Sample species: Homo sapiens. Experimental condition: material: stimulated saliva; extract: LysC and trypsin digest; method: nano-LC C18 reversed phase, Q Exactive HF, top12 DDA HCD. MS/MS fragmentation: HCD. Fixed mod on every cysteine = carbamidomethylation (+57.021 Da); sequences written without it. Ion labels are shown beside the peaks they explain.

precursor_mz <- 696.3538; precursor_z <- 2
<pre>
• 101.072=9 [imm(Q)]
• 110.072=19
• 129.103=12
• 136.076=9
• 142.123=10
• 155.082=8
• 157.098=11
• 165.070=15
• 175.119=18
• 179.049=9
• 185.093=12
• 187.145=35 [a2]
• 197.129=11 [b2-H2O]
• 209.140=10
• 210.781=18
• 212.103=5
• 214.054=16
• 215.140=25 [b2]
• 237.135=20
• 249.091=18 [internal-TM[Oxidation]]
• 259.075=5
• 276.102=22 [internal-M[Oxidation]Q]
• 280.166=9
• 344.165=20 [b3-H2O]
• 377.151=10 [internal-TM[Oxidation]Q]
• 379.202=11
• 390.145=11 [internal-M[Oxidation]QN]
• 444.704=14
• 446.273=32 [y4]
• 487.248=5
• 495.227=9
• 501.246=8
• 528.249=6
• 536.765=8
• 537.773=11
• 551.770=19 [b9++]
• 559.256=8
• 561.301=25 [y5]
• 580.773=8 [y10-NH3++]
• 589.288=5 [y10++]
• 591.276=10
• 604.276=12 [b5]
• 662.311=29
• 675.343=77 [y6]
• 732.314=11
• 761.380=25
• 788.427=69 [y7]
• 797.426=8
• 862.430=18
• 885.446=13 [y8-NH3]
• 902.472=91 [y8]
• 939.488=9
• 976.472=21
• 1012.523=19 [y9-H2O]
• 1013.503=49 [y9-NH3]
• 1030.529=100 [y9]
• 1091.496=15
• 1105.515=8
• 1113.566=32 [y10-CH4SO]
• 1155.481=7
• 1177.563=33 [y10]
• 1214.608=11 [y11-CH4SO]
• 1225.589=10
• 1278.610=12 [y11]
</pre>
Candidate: LTM[Oxidation]QNLNDRLAS (possible, 50%); or ITM[Oxidation]QNLNDRLAS (possible, 50%)
Mass alone cannot separate the I and L versions.